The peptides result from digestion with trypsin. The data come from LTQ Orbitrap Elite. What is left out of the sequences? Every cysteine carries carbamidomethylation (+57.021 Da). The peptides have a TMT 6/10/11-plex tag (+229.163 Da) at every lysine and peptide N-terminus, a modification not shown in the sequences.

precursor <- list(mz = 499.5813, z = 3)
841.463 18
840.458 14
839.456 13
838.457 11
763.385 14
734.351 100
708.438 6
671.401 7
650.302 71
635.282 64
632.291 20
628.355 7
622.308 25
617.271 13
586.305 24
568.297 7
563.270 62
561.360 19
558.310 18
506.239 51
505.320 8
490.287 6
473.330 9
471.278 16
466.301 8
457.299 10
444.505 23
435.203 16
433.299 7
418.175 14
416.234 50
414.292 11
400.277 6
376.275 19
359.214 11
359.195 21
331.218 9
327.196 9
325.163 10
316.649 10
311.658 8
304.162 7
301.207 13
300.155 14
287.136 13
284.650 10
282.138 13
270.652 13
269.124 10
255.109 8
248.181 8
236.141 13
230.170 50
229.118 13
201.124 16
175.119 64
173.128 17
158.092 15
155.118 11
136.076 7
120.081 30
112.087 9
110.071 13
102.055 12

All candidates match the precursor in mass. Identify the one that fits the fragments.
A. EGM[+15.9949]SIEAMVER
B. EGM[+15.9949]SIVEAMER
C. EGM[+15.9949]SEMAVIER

It's B: EGM[+15.9949]SIVEAMER.

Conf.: very strong
Marked peaks: E immonium (102.055) | R-NH3 immonium (112.087) | y1-NH3 (158.092) | internal SI-CO (173.128) | y1 (175.119) | internal SI (201.124) | internal VE (229.118) | intact tag (230.170) | y2-NH3 (287.136) | internal VEA (300.155) | y2 (304.162) | a1 (331.218) | b1 (359.214) | b2 (416.234) | y3-NH3 (418.175) | y3 (435.203) | y4 (506.239) | b3 (563.270) | b4-CH4SO (586.305) | y5-H2O (617.271) | a4 (622.308) | b4-H2O (632.291) | y5 (635.282) | b4 (650.302) | y6 (734.351) | b5 (763.385)